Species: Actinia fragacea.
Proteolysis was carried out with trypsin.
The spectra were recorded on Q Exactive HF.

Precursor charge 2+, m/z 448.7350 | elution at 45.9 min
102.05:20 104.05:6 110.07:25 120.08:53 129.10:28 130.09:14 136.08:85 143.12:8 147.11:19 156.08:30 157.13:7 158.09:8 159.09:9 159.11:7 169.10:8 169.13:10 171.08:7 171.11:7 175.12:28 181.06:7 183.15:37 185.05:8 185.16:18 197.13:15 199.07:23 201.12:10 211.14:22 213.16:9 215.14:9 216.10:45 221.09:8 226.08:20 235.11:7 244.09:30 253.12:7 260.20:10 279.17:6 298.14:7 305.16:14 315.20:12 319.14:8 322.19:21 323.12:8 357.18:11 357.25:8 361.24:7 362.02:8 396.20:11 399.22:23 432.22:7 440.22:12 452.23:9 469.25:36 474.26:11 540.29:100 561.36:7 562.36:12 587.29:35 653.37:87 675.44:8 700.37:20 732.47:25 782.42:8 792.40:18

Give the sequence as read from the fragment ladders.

Precursor (2+) at m/z 448.7350: neutral mass 895.455 Da.

y ladder as read from the C-terminus, with water plus a proton (19.018) as the base:
y1 175.12: +156.10 = R
y2 322.19: +147.07 = F
y3 469.25: +147.06 = F
y4 540.29: +71.04 = A
y5 653.37: +113.08 = L/I
y6 782.42: +129.05 = E
Last y -> MH+ (whole peptide): 114.04 = N

b series | from N-terminus | start H+ (1.007):
b2 244.09: +243.08 = possibly D + Q, or E + N, or G + W (order not shown)
b3 357.18: +113.09 = L/I

Answer: the peptide is NELAFFR, with calculated mass 895.455 Da. The masses do not tell L from I, so that choice is not read from the ladders.

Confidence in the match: almost certain, 98%
Assignments: 175.12: y1, 322.19: y2, 469.25: y3, 540.29: y4, 653.37: y5, 782.42: y6, 244.09: b2, 357.18: b3, 158.09: y1-NH3, 305.16: y2-NH3, 452.23: y3-NH3, 226.08: b2-H2O, 216.10: a2, 440.22: parent-NH3^2, 102.05: immonium E, 120.08: immonium F